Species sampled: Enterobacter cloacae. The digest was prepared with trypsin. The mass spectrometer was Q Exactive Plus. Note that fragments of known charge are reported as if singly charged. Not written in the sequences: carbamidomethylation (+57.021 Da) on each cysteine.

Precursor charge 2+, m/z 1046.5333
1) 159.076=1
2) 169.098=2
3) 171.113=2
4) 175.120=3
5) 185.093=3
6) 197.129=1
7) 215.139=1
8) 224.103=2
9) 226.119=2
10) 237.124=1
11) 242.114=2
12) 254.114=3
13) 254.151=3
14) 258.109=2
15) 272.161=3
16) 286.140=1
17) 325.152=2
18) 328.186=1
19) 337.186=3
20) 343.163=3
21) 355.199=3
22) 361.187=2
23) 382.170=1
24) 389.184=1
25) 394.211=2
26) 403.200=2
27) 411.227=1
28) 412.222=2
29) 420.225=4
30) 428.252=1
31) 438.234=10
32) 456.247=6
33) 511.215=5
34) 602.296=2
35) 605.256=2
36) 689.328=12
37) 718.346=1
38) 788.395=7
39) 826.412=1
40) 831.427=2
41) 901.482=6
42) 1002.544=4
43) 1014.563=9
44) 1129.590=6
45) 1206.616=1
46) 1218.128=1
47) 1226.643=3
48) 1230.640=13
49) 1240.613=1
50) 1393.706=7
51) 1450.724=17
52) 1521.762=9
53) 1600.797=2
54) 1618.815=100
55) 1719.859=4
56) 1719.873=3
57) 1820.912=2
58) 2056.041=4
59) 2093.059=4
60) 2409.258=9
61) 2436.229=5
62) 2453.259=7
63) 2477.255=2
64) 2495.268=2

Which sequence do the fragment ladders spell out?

Precursor neutral mass is 2091.052 Da (m/z 1046.5333, charge state 2+).

The y-ion series, read from the C-terminus, with a start of 19.018 (water plus a proton):
y1 175.120: +156.102 = R
y? 602.296: +427.176 = residues left unassigned
y? 689.328: +87.032 = S
y? 788.395: +99.067 = V
y? 901.482: +113.087 = L/I
y? 1014.563: +113.081 = L/I
y? 1129.590: +115.027 = D
y? 1230.640: +101.050 = T
y? 1393.706: +163.066 = Y
y? 1450.724: +57.018 = G
y? 1521.762: +71.038 = A
y? 1618.815: +97.053 = P
y? 1719.859: +101.044 = T
y? 1820.912: +101.053 = T
From the end of the y ladder to the whole peptide (MH+): 271.15 = perhaps D + R (order unknown)

b ladder, starting at 1.007 for a proton, read from the N-terminus:
b2 171.113: +170.106 = perhaps A + V, or G + L/I (order unknown)
b3 272.161: +101.048 = T

These steps get as far as <170.106>TTTPAGYTDLLVS<427.176>R, leaving the gaps open. Each L may be isoleucine.

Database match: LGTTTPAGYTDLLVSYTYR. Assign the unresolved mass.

170.106: LG, 170.106 by calculation
427.176: YTY, 427.174 by calculation
Its calculated mass is 2091.052 Da, and the precursor gives 2091.052.

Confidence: near certain
Fragment annotation: {"159.076": "int(GT)", "169.098": "int(PA)", "171.113": "b2", "175.120": "y1", "226.119": "int(PAG)", "254.151": "b3-18", "272.161": "b3", "355.199": "b4-18", "389.184": "int(PAGY)", "456.247": "b5-18", "602.296": "y4", "605.256": "int(PAGYTD)", "689.328": "y5", "788.395": "y6", "901.482": "y7", "1014.563": "y8", "1129.590": "y9", "1230.640": "y10", "1393.706": "y11", "1450.724": "y12", "1521.762": "y13", "1600.797": "y14-18", "1618.815": "y14", "1719.859": "y15", "1820.912": "y16"}